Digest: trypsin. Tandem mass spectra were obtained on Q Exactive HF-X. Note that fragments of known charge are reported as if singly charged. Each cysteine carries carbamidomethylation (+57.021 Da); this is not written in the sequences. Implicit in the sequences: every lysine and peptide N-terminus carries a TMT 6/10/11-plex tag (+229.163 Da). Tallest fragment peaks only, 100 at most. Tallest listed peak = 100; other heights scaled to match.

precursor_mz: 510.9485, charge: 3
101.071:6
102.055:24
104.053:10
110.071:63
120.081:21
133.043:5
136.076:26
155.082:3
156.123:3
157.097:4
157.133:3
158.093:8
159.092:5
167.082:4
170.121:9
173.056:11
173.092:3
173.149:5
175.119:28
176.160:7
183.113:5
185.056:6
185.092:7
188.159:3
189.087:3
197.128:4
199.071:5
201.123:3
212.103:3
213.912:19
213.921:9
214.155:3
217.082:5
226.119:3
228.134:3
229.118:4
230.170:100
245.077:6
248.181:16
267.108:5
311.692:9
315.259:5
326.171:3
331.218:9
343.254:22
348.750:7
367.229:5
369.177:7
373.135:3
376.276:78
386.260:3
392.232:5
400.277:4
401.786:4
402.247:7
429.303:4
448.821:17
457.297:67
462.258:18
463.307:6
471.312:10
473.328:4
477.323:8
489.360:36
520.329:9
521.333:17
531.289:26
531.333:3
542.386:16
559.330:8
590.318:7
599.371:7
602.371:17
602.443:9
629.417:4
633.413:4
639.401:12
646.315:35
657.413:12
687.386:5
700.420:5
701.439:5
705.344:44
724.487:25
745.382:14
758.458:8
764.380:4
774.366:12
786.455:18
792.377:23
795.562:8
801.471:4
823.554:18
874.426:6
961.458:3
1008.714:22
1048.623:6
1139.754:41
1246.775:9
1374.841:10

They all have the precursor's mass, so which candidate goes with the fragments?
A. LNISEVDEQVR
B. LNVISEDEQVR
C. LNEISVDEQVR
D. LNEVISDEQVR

A = LNISEVDEQVR. Match counts for b and y ions: 11 for A, 6 for B, 8 for C and 6 for D.

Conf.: firm, 99%
Matched peaks: 175.119 (y1) | 402.247 (y3) | 531.289 (y4) | 646.315 (y5) | 745.382 (y6) | 874.426 (y7) | 961.458 (y8) | 343.254 (b1) | 457.297 (b2) | 657.413 (b4) | 786.455 (b5) | 158.093 (y1-NH3) | 639.401 (b4-H2O) | 315.259 (a1) | 429.303 (a2) | 542.386 (a3) | 629.417 (a4) | 758.458 (a5) | 373.135 (DEQ internal) | 101.071 (immonium Q) | 102.055 (immonium E) | 230.170 (whole tag)